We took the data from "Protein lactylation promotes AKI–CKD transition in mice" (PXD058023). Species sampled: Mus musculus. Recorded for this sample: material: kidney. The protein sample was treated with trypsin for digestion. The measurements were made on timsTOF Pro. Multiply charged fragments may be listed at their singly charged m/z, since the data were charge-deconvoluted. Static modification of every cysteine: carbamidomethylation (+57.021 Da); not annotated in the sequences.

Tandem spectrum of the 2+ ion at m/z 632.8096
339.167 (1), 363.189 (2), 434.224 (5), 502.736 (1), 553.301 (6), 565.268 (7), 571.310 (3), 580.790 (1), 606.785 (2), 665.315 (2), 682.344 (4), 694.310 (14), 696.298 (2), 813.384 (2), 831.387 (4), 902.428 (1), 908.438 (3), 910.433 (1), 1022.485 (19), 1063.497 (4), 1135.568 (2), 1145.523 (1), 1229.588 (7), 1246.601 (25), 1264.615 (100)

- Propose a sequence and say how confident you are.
  #1 ELNK(+86.04)EMASEK: 90%

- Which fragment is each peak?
  m/z 363.189: y_3
m/z 434.224: y_4
m/z 565.268: y_5
m/z 694.310: y_6
m/z 908.438: y_7
m/z 1022.485: y_8
m/z 1135.568: y_9
m/z 571.310: b_4
m/z 831.387: b_6
m/z 902.428: b_7
m/z 502.736: y_8-H2O(2+)
m/z 339.167: b_3-H2O
m/z 553.301: b_4-H2O
m/z 682.344: b_5-H2O
m/z 813.384: b_6-H2O
m/z 1264.615: precursor

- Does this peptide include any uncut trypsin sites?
  Missed cleavages: none.